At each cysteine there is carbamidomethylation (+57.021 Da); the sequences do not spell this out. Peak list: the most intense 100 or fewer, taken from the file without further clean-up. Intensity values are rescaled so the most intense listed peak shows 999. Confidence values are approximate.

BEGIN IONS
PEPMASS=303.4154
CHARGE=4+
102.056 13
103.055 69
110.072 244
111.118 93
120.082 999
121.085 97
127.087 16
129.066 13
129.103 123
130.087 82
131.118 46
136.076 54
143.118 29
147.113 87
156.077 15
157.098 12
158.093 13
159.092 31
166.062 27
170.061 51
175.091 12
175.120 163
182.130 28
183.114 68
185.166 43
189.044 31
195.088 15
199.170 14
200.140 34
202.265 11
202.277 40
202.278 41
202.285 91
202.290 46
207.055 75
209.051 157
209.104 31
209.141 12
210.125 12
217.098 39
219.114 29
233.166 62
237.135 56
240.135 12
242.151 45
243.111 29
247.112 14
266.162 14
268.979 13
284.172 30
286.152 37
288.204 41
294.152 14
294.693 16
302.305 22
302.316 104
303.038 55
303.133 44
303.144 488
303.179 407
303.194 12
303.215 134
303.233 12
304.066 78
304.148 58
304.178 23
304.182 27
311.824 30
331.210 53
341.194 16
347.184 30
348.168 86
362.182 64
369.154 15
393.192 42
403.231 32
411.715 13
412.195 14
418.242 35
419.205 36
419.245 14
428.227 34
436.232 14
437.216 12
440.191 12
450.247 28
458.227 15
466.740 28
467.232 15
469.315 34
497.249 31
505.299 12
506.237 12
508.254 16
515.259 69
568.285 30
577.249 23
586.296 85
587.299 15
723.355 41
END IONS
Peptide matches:
1) FLQVHASSGHK - 99%
Formula: C54H83N17O15 | Calculated mass: 1209.6255 Da | Precursor mass error: +5.8 ppm | Backbone bonds with an ion: 8 of 10 | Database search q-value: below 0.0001 | Order not fixed by the main ion series: F1-Q3
Fragment assignments: 110.072 imm H, 120.082 imm F, 121.085 imm F isotope, 129.103 y1-H2O, 130.087 y1-NH3, 147.113 y1, 195.088 internal GH, 209.104 internal HA, 209.141 internal VH-CO, 233.166 a2, 237.135 internal VH, 242.151 internal LQ, 266.162 y2-H2O, 284.172 y2, 303.133 internal ASSG, 341.194 y3, 362.182 y7 2+, 369.154 internal SSGH, 411.715 y8 2+, 428.227 y4, 436.232 internal QVHA, 466.740 y9-H2O 2+, 467.232 y9-NH3 2+, 497.249 y5-H2O, 515.259 y5, 568.285 y6-H2O, 586.296 y6, 587.299 y6 isotope, 723.355 y7

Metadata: Material from Bos taurus was analysed. Experimental condition: material: in vitro matured oocytes (pool of 200). For digestion, trypsin was used. Instrument | Q Exactive.